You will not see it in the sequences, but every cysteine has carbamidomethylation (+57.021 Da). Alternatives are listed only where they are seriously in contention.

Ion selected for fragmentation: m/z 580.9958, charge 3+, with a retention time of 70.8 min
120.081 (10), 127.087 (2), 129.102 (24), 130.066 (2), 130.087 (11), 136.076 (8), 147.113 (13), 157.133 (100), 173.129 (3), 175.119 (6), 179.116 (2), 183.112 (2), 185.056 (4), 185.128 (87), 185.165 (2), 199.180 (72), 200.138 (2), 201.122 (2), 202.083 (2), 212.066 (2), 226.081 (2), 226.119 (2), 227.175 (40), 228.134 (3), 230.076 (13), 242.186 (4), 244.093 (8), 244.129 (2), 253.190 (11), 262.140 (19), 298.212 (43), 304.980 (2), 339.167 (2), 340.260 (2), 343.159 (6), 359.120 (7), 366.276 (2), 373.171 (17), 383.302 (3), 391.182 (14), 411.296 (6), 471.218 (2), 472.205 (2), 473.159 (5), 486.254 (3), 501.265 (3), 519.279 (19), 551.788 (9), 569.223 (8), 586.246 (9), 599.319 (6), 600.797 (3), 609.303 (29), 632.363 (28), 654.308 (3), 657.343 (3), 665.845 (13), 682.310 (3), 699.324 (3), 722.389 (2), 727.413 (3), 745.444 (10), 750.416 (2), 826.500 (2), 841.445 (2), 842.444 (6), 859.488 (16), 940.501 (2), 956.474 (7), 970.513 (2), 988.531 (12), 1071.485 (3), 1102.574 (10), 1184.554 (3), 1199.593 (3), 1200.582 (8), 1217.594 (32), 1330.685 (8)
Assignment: ALLLLN[Deamidated]NENILKEDK
Posterior probability: 99%
Close rivals: -
PTMs: deamidation on N6
Formula: C77H133N19O26
Calculated mass: 1739.9669 Da
Mass error: -0.8 ppm
Cleavages seen: 13 of 14
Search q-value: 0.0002
Annotated peaks: a(2) = 157.133; b(2) = 185.128; int. LL-CO = 199.180; b(3) = 298.212; int. LL = 227.175; y(10) = 1217.594; y(10)^2 = 609.303; y(5) = 632.363; y(1)-H2O = 129.102; y(2) = 262.140; y(4) = 519.279; y(3)-H2O = 373.171; y(7) = 859.488; y(3) = 391.182; y(1) = 147.113; y(11)^2 = 665.845; int. N[Deamidated]N = 230.076; y(8) = 988.531; y(1)-NH3 = 130.087; y(9) = 1102.574; y(6) = 745.444; y(9)^2 = 551.788; y(11) = 1330.685; int. NE = 244.093; y(10)-NH3 = 1200.582; int. N[Deamidated]NE = 359.120; int. LN[Deamidated]N = 343.159; b(4) = 411.296; int. N[Deamidated]NEN = 473.159; int. LK = 242.186; int. NI = 228.134; y(4)-H2O = 501.265; y(8)-NH3^2 = 486.254; a(4) = 383.302; y(10)-H2O = 1199.593; int. LLL = 340.260; int. N[Deamidated]N-CO = 202.083; y(12)^2 = 722.389; y(8)-H2O = 970.513; int. LN[Deamidated]NE = 472.205; int. NE-H2O = 226.081; int. NENI = 471.218; int. NI-CO = 200.138; y(2)-H2O = 244.129

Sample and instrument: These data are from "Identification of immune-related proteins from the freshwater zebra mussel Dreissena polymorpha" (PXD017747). Sample source (organism): Dreissena polymorpha. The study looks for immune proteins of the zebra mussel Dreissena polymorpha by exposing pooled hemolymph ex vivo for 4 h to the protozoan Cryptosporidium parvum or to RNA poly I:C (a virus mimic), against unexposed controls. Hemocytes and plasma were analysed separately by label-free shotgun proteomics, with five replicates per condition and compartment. The protease here was trypsin. MS instrument: Q Exactive HF.